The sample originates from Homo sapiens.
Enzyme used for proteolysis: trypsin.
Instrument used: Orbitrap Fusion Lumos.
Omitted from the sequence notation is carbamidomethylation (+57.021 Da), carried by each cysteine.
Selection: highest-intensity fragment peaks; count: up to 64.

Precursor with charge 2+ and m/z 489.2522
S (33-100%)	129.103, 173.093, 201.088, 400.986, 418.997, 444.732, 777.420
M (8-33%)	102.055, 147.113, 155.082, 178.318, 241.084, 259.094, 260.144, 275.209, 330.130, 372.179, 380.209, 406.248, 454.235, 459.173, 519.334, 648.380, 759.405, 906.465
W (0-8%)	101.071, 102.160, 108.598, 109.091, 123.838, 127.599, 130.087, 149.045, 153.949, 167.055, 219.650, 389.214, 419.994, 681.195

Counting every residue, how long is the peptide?
Residues: 8.

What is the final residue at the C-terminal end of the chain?
Lysine, symbol K.

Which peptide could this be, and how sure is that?
AEEEIMKK
Match probability: 0.99
Also possible: none close

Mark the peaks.
777.420 y6
173.093 a2
201.088 b2
444.732 y7-H2O^2+
129.103 y1-H2O
275.209 y2
648.380 y5
519.334 y4
147.113 y1
406.248 y3
759.405 y6-H2O
372.179 internal-EEI
260.144 internal-MK
380.209 y6-H2O^2+
259.094 internal-EE
906.465 y7
102.055 imm. E
459.173 b4
241.084 internal-EE-H2O
330.130 b3
130.087 y1-NH3
389.214 y6^2+